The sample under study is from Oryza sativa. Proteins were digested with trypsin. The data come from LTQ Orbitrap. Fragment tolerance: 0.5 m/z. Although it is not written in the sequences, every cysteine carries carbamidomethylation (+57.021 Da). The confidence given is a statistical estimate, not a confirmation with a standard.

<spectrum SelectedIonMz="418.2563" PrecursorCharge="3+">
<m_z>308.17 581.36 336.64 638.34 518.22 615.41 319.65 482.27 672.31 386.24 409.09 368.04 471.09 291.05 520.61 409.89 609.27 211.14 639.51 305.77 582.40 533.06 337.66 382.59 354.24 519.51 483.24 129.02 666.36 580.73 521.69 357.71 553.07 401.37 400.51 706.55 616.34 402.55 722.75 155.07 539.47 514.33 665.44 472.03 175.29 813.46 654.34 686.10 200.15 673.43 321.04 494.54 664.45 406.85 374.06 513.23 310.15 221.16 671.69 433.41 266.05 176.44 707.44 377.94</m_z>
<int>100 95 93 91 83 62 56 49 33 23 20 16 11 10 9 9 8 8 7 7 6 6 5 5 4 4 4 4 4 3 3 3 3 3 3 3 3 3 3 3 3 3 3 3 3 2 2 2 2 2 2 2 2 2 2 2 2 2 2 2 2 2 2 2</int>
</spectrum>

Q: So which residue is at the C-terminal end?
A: Lysine (K)

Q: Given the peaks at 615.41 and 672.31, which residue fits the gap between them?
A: With a residue mass of 57.02, glycine (G) matches the gap of 56.90.

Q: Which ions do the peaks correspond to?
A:
y5 518.22
y6 615.41
y6^2 308.17
y7 672.31
y7^2 336.64
y8^2 386.24
b4 482.27
b5 581.36
b5^2 291.05
b6 638.34
b6^2 319.65
b7^2 368.04
b4 iso1 483.24
b5 iso1 582.40
y6 iso1 616.34
b6 iso1 639.51
y7 iso1 673.43

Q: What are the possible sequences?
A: RVILVGPPGCGK (99%)

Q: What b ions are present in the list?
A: b4, b5, b6 and b7.